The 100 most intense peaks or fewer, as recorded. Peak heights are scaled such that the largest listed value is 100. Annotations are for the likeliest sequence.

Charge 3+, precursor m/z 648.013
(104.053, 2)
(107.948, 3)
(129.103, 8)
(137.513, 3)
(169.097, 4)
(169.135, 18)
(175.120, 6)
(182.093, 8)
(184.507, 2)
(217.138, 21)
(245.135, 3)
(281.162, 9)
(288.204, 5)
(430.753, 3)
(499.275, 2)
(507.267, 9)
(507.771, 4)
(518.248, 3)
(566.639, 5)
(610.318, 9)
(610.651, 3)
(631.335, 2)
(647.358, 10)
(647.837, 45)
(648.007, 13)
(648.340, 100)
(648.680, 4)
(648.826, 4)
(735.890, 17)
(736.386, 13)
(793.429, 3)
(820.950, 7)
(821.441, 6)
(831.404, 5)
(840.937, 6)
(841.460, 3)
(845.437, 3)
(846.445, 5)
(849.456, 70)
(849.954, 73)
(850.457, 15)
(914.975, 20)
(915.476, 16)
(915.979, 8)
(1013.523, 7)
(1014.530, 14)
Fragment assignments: y1 +R = 175.120, y4 +EVD = 518.248, y5 +L = 631.335, y7^2+ +TK = 430.753, y14^2+ = 735.890, y16^2+ +GI = 820.950, y17^2+ +G = 849.456, y17^3+ = 566.639, y18^2+ +M = 914.975, y18^3+ = 610.318, b2 +LM = 245.135, y17-17^2+ = 840.937, a2 = 217.138, imm M = 104.053, y18^3+ 13C = 610.651, y14^2+ 13C = 736.386, y17^2+ 13C = 849.954, y17^2+ 13C2 = 850.457, y18^2+ 13C = 915.476, y18^2+ 13C2 = 915.979
Peptide call: LMGGIGGRGPGETKLEVDR (confidence 0.90)
Formula: C81H140N26O27S
Theoretical neutral mass: 1941.0102 Da
Intensity explained: 50%
Bond coverage: 8 of 18
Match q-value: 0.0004
Protein: GTPase HflX (hflX, A0A4P6HTN6)
Position in protein: 301-319
Order taken from the database: G4-I5, G6-E12, T13-K14, E16-D18

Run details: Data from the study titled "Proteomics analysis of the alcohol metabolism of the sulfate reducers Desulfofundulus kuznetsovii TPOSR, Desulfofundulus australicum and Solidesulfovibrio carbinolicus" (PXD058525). Experimental condition: material: cells; genotype: wild type; treatment: electron donor: ethanol; dose: 20 mM; medium: sulfate basal medium with cobalt and vitamin B12; time: mid-exponential phase. Enzymatic digestion was performed using trypsin. Spectra from Orbitrap Exploris 480, fragmentation method HCD.